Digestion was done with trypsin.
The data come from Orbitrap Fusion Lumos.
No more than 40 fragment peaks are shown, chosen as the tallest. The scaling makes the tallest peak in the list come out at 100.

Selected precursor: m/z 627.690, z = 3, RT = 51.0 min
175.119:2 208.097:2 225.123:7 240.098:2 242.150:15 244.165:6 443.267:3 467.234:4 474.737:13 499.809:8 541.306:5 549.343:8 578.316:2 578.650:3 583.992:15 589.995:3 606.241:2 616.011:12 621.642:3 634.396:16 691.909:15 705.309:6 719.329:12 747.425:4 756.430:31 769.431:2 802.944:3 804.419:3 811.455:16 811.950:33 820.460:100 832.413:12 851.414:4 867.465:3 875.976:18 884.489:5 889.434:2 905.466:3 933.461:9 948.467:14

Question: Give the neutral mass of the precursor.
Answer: Computed: 1880.048 Da. Method: (m/z − 1.00728) × 3.

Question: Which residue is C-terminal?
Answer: Arginine (R).

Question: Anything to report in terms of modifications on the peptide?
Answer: Yes (acetylation on K6).

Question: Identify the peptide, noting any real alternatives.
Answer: LQQEDK[Acetyl]VIVLGEGVRR
Probability: 90%

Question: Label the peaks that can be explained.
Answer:
y1	175.12
b2-NH3	225.12
b2	242.15
y8++	443.27
y9++	499.81
y10++	549.34
y15+++	590.00
y11++	634.40
y12++	691.91
y13-H2O++	747.43
y13++	756.43
y7-NH3	769.43
y14-H2O++	811.46
y14-NH3++	811.95
y14++	820.46
y15-NH3++	875.98
y15++	884.49